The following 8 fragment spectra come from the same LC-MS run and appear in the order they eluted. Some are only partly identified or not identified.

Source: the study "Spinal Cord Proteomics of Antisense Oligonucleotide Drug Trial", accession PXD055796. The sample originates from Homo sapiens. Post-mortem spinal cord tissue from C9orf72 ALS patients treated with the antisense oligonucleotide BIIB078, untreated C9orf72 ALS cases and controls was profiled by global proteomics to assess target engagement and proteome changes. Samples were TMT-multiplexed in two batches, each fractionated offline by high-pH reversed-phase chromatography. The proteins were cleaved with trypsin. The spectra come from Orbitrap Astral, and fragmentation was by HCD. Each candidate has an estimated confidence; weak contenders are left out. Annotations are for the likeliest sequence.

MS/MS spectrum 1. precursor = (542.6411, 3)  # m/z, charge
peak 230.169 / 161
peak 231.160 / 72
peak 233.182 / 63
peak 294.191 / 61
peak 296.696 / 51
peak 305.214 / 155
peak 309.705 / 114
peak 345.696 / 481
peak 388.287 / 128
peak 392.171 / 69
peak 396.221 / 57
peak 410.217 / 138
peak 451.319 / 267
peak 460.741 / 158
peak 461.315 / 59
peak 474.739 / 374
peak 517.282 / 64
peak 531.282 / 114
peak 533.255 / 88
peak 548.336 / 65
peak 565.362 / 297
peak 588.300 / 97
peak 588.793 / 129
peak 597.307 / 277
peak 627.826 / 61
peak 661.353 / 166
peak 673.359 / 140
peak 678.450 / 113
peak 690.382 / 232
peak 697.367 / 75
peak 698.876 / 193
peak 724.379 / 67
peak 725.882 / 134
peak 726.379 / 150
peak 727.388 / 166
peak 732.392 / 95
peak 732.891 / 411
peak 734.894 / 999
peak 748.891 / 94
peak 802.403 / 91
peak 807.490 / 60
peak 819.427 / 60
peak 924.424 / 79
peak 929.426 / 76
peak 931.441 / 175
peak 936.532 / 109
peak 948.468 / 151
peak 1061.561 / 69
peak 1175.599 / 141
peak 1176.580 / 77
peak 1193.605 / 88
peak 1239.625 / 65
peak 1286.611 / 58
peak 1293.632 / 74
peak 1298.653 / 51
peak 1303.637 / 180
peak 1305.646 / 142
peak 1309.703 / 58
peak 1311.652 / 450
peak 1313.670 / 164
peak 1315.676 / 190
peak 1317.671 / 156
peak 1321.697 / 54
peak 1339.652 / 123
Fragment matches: 345.696 b3 2+ | 474.739 b5 2+ | 565.362 y2 | 451.319 y1 | 690.382 b3 | 931.441 b5-NH3 | 305.214 cleaved tag | 948.468 b5 | 1175.599 b7 | 673.359 b3-NH3 | 410.217 b4 2+ | 531.282 b6 2+ | 678.450 y3 | 936.532 y5 | 588.300 b7 2+ | 802.403 b4-NH3 | 231.160 b1 2+ | 1061.561 b6 | 548.336 y2-NH3 | 517.282 y6-H2O 2+ | 807.490 y4 | 819.427 b4 | 461.315 b1
Candidate: (+304.21)-RNDEELNK(+304.21)
Estimated probability: 0.99
Mods: a TMTpro tag on the N-terminus and a TMTpro tag on K8 | Formula: C56[13C]14H118N16[15N]4O23 | Matched intensity: 37% | Bond coverage: 6 of 7

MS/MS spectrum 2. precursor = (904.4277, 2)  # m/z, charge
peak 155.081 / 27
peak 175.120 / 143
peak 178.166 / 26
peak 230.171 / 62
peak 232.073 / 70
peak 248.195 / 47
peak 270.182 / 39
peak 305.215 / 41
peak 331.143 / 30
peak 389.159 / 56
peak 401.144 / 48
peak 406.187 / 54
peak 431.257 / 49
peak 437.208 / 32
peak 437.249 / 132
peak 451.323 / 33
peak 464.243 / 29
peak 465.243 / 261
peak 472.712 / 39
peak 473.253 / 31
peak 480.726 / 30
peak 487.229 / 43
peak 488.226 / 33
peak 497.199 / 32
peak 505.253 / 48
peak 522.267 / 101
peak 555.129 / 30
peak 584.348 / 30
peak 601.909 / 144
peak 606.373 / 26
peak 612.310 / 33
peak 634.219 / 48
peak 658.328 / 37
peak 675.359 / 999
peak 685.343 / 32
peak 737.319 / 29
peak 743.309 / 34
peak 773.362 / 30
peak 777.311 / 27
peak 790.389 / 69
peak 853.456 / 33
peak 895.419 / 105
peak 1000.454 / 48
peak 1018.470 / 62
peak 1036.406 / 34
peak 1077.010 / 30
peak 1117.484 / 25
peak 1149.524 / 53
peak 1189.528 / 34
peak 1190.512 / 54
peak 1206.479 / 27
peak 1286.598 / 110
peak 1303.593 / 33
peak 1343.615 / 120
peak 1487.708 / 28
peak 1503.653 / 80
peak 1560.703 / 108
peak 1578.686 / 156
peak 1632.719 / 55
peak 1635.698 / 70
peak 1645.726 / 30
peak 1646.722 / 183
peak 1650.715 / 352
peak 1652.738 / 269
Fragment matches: 675.359 y6 | 465.243 b1 | 175.120 y1 | 437.249 a1 | 1343.615 y14 | 1286.598 y13 | 895.419 p-H2O 2+ | 522.267 b2 | 232.073 internal-C(+57.02)A | 790.389 b5 | 1018.470 b8 | 389.159 y3-NH3 | 1190.512 b10 | 406.187 y3 | 505.253 y4 | 1000.454 b8-H2O | 305.215 cleaved tag | 270.182 internal-GLV | 658.328 b4-H2O | 1189.528 y12 | 488.226 y4-NH3 | 1303.593 b11 | 331.143 internal-VC(+57.02)A | 773.362 b5-NH3 | 155.081 internal-GP
Candidate: (+304.21)-C(+57.02)GPGNNGGDGLVC(+57.02)AR
Estimated probability: 0.99
Mods: a TMTpro tag on the N-terminus, carbamidomethylation on C1 and carbamidomethylation on C13 | Formula: C65[13C]7H119N23[15N]2O25S2 | Matched intensity: 53% | Bond coverage: 10 of 14

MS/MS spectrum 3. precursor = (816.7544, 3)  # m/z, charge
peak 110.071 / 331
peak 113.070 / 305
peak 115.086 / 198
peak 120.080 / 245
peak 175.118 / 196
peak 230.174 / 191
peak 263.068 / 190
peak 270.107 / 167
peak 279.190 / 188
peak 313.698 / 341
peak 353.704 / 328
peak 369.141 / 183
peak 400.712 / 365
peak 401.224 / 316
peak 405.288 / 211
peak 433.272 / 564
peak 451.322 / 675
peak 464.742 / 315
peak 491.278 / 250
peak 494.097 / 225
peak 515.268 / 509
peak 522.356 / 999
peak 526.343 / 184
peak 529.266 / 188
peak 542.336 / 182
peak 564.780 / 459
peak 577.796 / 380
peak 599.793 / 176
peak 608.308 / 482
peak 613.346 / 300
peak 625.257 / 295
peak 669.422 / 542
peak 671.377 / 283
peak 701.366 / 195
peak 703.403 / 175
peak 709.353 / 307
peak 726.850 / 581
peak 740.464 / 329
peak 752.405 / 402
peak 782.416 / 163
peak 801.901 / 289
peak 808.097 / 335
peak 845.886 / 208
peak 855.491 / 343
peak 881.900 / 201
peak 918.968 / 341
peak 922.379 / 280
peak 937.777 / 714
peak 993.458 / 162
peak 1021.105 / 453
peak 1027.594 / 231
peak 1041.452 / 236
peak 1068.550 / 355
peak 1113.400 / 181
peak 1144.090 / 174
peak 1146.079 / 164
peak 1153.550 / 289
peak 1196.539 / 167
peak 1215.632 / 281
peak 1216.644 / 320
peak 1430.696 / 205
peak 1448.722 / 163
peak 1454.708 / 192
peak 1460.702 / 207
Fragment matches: 522.356 y2 | 451.322 y1 | 433.272 b1 | 669.422 y3 | 608.308 b8 2+ | 564.780 b7 2+ | 400.712 b4 2+ | 855.491 y5 | 110.071 imm. H | 740.464 y4 | 464.742 b5 2+ | 671.377 b3 | 120.080 imm. F | 529.266 b6 2+ | 542.336 a2 | 599.793 b8-NH3 2+ | 782.416 b4-H2O
Candidate: (+304.21)-QHTEQEASYGRDAFAK(+304.21) selected as M+2
Estimated probability: 0.85
Lower-ranked matches: (+304.21)-QHTEQ(+0.98)EASYGRDAFAK(+304.21) selected as M+1 (0.05)
A deamidated peptide is hard to tell from a heavier isotope of the unmodified one.
Mods: a TMTpro tag on the N-terminus and a TMTpro tag on K16 | Formula: C94[13C]14H166N26[15N]4O34 | Matched intensity: 34% | Bond coverage: 12 of 15

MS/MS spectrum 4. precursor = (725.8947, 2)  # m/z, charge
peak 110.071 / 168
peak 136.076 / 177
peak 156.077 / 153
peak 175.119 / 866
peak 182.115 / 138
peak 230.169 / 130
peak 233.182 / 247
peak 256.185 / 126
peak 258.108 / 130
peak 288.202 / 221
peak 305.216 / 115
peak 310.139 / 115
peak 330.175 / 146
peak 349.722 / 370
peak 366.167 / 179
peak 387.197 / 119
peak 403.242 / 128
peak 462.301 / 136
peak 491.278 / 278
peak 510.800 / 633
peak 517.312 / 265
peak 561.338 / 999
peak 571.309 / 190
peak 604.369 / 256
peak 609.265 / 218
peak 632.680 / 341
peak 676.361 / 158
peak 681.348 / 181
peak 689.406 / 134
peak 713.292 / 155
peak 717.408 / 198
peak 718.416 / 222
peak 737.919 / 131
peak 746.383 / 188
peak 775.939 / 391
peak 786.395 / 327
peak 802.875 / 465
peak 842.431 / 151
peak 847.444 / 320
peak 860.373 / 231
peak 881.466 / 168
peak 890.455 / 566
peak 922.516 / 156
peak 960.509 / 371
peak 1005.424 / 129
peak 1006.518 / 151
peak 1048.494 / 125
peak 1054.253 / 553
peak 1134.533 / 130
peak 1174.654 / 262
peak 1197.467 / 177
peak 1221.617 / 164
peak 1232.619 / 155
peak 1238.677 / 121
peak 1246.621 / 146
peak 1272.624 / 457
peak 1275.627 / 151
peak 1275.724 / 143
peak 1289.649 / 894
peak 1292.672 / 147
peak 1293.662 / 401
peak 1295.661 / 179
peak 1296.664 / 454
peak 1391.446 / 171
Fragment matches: 561.338 y5 | 175.119 y1 | 890.455 b6 | 960.509 y9 | 847.444 y8 | 491.278 b2 | 604.369 b3 | 718.416 b4 | 676.361 y6 | 330.175 y3-NH3 | 305.216 cleaved tag
Candidate: (+304.21)-ADLNGDLTATR
Estimated probability: 0.99
Mods: a TMTpro tag on the N-terminus | Formula: C54[13C]7H104N16[15N]2O22 | Matched intensity: 26% | Bond coverage: 6 of 10

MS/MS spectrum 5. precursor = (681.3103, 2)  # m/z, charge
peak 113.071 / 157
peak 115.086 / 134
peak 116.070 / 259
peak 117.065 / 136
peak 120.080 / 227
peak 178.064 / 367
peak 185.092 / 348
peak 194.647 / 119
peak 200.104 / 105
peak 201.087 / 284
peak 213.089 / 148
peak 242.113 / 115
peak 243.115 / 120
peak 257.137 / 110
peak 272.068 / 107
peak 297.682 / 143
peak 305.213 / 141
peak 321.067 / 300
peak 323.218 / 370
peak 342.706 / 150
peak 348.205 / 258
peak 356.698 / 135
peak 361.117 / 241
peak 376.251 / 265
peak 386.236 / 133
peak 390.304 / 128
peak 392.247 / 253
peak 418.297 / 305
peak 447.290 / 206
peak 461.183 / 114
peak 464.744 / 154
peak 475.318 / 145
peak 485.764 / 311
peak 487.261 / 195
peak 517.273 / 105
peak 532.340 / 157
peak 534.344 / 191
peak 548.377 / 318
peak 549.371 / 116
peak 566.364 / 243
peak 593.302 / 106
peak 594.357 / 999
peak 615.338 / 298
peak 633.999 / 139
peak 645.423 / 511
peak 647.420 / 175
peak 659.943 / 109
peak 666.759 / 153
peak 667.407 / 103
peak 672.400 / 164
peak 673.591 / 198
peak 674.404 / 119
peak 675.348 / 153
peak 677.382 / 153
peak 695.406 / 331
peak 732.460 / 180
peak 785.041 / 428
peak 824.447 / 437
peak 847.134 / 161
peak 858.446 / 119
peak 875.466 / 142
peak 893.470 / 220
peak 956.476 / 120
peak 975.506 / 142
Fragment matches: 594.357 b3 | 824.447 b5 | 695.406 b4 | 201.087 y2-NH3 | 376.251 b1 | 566.364 a3 | 361.117 y3-NH3 | 120.080 imm. F | 447.290 b2 | 305.213 cleaved tag | 200.104 y2-H2O | 667.407 a4
Candidate: (+304.21)-AAFTEC(+57.02)C(+57.02)QA
Estimated probability: 0.95
Mods: a TMTpro tag on the N-terminus, carbamidomethylation on C6 and carbamidomethylation on C7 | Formula: C50[13C]7H89N13[15N]2O19S2 | Matched intensity: 27% | Bond coverage: 5 of 8

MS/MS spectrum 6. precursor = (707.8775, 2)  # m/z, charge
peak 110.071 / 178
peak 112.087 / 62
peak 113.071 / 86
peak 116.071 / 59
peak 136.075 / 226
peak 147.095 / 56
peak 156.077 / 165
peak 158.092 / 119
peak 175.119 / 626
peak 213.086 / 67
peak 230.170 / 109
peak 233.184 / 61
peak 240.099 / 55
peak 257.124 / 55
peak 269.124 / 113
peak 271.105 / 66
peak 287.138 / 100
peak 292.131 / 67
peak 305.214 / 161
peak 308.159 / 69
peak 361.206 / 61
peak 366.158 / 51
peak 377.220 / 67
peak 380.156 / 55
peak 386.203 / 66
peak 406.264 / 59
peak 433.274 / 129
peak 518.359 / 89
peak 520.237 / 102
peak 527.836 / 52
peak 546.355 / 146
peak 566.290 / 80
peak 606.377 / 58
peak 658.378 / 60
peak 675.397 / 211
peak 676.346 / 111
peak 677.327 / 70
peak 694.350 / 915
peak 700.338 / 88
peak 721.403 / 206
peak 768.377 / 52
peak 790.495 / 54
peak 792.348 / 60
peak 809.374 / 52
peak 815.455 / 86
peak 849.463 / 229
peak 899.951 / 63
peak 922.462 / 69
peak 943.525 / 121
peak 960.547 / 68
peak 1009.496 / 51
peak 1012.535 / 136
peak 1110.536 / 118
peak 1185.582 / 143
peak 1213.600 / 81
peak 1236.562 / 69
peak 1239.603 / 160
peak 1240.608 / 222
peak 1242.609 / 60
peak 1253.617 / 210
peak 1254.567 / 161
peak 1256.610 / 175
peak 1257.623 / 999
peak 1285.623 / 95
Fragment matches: 694.350 y5 | 175.119 y1 | 849.463 b5 | 136.075 imm. Y | 721.403 b4 | 305.214 cleaved tag | 1012.535 b6 | 158.092 y1-NH3 | 676.346 y5-H2O | 520.237 internal-LDQY | 287.138 y2-NH3 | 566.290 y4 | 677.327 y5-NH3 | 922.462 y7 | 386.203 y3-NH3 | 112.087 imm. R-NH3 | 792.348 y6-NH3 | 406.264 b1 | 606.377 b3 | 809.374 y6 | 1009.496 y8
Candidate: (+304.21)-TSLDQYVER
Estimated probability: 0.99
Mods: a TMTpro tag on the N-terminus | Formula: C55[13C]7H100N14[15N]2O21 | Matched intensity: 41% | Bond coverage: 7 of 8

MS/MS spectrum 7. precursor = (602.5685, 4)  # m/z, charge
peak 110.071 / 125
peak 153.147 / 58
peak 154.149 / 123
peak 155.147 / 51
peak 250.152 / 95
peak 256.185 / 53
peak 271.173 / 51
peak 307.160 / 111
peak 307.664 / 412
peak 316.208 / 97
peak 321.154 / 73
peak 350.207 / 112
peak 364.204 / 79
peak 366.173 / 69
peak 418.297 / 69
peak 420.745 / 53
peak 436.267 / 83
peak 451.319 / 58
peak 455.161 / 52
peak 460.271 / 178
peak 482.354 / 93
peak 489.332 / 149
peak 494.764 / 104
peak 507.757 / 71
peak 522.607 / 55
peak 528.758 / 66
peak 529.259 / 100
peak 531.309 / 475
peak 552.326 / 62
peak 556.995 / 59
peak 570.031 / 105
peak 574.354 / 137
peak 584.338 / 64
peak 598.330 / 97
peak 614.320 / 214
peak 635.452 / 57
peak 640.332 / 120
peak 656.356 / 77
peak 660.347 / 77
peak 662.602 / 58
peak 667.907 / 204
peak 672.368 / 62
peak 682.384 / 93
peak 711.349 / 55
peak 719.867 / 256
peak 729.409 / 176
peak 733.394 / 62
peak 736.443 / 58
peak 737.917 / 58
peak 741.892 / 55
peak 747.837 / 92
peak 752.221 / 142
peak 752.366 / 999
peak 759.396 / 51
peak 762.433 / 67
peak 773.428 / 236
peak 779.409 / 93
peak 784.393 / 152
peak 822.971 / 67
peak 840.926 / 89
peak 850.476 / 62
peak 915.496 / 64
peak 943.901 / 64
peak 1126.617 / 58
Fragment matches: 307.664 b3 2+ | 719.867 y10 2+ | 614.320 b3 | 784.393 y11 2+ | 110.071 imm. H | 250.152 b2 2+ | 840.926 y12 2+ | 364.204 b4 2+ | 451.319 y1 | 635.452 y3 | 711.349 y10-NH3 2+ | 420.745 b5 2+
Candidate: (+304.21)-HGDLLEC(+57.02)ADDRADLAK(+304.21)
Estimated probability: 0.85
Mods: a TMTpro tag on the N-terminus, carbamidomethylation on C7 and a TMTpro tag on K16 | Formula: C89[13C]14H169N25[15N]4O34S | Matched intensity: 22% | Bond coverage: 7 of 15

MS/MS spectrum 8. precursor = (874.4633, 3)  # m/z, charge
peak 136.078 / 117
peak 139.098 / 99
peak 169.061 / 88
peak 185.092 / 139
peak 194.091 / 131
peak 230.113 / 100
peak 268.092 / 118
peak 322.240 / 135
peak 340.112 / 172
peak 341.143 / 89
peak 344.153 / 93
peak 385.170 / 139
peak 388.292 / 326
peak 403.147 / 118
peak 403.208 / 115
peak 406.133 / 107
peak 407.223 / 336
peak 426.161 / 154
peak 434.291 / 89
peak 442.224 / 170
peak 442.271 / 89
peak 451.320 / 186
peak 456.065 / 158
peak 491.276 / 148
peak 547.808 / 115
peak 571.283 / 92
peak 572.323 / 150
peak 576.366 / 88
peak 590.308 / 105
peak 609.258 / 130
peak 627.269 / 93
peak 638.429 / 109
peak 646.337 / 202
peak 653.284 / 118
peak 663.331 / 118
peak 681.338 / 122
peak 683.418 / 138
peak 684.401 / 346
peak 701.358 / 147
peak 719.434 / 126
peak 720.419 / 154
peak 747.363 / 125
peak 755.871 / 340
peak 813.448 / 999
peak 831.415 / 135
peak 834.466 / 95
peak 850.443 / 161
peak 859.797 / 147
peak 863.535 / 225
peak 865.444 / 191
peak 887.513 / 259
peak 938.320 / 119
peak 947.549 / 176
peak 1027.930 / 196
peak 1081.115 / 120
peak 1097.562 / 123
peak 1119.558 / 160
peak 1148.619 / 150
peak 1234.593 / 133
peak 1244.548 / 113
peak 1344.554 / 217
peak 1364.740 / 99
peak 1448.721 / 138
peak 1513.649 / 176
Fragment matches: 813.448 b4 | 684.401 b3 | 755.871 b11 2+ | 407.223 b4 2+ | 451.320 y1 | 947.549 y5-NH3 | 385.170 internal-PGET | 719.434 y3-NH3 | 747.363 b11-NH3 2+ | 663.331 b9 2+ | 547.808 y6-NH3 2+ | 590.308 b8-H2O 2+ | 834.466 y4-NH3 | 344.153 internal-TQN | 627.269 internal-PGETQN | 442.271 b1 | 434.291 y1-NH3
Candidate: (+304.21)-HLEEPGETQNAFLN(+0.98)ERK(+304.21)
Estimated probability: 0.40